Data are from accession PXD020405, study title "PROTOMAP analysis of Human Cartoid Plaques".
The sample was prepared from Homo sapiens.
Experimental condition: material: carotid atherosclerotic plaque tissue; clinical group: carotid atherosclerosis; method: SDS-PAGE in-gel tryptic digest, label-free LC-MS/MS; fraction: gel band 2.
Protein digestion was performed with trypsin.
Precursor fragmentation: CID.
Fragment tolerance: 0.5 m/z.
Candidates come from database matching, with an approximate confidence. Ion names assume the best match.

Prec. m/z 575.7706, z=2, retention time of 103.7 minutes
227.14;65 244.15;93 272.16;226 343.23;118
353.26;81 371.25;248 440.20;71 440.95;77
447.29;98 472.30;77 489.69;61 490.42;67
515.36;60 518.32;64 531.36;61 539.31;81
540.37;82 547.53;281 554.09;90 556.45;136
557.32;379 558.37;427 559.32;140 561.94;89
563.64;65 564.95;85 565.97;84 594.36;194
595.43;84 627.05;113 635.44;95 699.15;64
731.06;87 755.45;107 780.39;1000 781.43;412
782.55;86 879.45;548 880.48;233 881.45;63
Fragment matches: 447.29: y3 +NWK; 594.36: y4 +M(ox); 780.39: y5 +W; 879.45: y6 +V; 440.20: y6²⁺; 489.69: y7²⁺ +V; 518.32: y8²⁺ +G; 272.16: b3 +DGV; 371.25: b4 +V; 557.32: b5 +W; 353.26: b4-H2O; 539.31: b5-H2O; 244.15: a3; 343.23: a4; 595.43: y4 13C; 781.43: y5 13C; 880.48: y6 13C
Possible peptides: {"DGVVWM(ox)NWK": "99%"}
Modified residues: oxidation on M6
Calculated monoisotopic mass: 1149.5277 Da
Cleavages seen: 6 of 8
Protein match: Fibrinogen beta chain (FGB, P02675)
Position in protein: 463-471
Precursor neutral mass: 1149.527 Da
Cleavage: one end was not made by the enzyme
Stretches of unproven order: N7-K9